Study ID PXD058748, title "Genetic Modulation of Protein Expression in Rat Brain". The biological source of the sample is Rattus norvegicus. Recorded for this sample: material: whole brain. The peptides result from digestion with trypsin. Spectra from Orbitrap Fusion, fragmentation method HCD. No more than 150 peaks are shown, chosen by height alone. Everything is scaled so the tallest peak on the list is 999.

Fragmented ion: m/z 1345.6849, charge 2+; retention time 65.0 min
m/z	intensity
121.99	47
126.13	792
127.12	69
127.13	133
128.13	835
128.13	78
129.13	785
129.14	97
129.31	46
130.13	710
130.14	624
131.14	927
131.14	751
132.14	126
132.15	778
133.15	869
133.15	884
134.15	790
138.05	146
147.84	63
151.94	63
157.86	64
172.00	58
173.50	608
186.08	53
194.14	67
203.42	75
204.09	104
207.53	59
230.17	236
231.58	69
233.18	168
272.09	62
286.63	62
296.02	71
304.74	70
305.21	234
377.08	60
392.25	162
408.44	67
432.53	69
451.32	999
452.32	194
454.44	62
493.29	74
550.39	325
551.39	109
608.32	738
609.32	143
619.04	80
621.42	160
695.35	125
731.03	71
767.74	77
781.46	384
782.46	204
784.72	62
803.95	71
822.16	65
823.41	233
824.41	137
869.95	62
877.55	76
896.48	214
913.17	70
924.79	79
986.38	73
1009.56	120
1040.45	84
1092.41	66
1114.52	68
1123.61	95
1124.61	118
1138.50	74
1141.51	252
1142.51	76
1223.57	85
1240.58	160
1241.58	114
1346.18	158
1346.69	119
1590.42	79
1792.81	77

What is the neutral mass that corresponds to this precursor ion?
With 1.00728 as the proton mass, (m/z − 1.00728) × 2 = 2689.355 Da.

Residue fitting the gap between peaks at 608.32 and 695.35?
Observed 87.03, residue mass 87.03, matched to serine (S).

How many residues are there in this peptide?
Peptide length = 19 residues.

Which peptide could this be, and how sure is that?
* [TMTpro]-STDSQC[Carbamidomethyl]GTVIDVNIDC[Carbamidomethyl]AVK[TMTpro] (confidence 0.99)

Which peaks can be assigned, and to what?
126.13 tag reporter | 127.12 tag reporter | 127.13 tag reporter | 128.13 tag reporter | 128.13 tag reporter | 129.13 tag reporter | 129.14 tag reporter | 130.13 tag reporter | 130.14 tag reporter | 131.14 tag reporter | 131.14 tag reporter | 132.14 tag reporter | 132.15 tag reporter | 133.15 tag reporter | 133.15 tag reporter | 134.15 tag reporter | 305.21 tag ion | 392.25 b(1) | 451.32 y(1) | 452.32 y(1) M+1 | 493.29 b(2) | 550.39 y(2) | 551.39 y(2) M+1 | 608.32 b(3) | 609.32 b(3) M+1 | 621.42 y(3) | 695.35 b(4) | 781.46 y(4) | 782.46 y(4) M+1 | 823.41 b(5) | 824.41 b(5) M+1 | 896.48 y(5) | 1009.56 y(6) | 1123.61 y(7) | 1124.61 y(7) M+1 | 1141.51 b(8) | 1142.51 b(8) M+1 | 1240.58 b(9) | 1241.58 b(9) M+1

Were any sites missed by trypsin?
There are none.

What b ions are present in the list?
b1, b2, b3, b4, b5, b8 and b9.

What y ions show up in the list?
y1, y2, y3, y4, y5, y6 and y7.